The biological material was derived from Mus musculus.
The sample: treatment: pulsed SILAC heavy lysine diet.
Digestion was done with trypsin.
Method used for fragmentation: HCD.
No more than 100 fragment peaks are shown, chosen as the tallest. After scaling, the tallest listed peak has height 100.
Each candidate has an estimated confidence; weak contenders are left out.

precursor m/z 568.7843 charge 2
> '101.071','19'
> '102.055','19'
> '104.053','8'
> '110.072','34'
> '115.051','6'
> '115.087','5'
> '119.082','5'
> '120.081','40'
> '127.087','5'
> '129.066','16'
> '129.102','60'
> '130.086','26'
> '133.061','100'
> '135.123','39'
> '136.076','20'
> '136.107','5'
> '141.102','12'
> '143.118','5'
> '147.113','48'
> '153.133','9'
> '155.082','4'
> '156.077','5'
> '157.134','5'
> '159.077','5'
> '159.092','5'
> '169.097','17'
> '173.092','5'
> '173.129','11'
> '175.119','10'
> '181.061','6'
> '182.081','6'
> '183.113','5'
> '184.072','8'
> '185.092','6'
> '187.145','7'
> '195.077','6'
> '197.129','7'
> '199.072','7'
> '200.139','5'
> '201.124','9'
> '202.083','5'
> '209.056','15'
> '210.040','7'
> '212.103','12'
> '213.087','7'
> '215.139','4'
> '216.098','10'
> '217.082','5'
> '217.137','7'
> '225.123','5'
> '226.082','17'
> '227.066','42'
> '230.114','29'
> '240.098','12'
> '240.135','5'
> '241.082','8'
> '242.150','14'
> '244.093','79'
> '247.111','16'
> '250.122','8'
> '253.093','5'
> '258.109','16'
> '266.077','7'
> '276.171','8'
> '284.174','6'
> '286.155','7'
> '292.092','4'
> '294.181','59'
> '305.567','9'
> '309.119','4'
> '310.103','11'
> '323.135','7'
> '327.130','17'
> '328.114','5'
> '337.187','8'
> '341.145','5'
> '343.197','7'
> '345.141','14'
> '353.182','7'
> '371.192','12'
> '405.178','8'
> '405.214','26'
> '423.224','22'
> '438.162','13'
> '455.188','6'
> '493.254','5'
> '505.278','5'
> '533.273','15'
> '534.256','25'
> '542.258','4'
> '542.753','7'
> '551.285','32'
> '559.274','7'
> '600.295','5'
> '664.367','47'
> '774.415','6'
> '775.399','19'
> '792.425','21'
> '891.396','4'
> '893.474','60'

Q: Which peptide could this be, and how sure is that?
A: {"DQTQIQEFK": "confident, 99%"}

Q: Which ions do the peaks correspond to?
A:
- b2, 244.09
- y1-H2O, 129.10
- y7, 893.47
- y2, 294.18
- y1, 147.11
- y5, 664.37
- b2-NH3, 227.07
- imm. F, 120.08
- y4, 551.29
- int(QT), 230.11
- y1-NH3, 130.09
- y3-H2O, 405.21
- y4-NH3, 534.26
- y3, 423.22
- y6, 792.43
- imm. Q, 101.07
- imm. E, 102.06
- y6-NH3, 775.40
- b2-H2O, 226.08
- b3-H2O, 327.13
- int(QE), 258.11
- y4-H2O, 533.27
- int(QI), 242.15
- b3, 345.14
- int(QE-H2O), 240.10
- int(QT-H2O), 212.10
- int(IQE), 371.19
- a2, 216.10
- y2-H2O, 276.17
- int(QEF), 405.18
- int(IQE-H2O), 353.18
- int(TQI), 343.20
- b4-H2O, 455.19
- y6-H2O, 774.42
- b3-NH3, 328.11

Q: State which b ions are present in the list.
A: b2 and b3.

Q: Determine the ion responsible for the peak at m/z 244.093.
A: That's b2 at m/z 244.093, in other words the first 2 residues (DQ), charge 1+.

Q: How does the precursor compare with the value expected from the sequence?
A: Against the calculated m/z of 568.7828, the error is +2.7 ppm.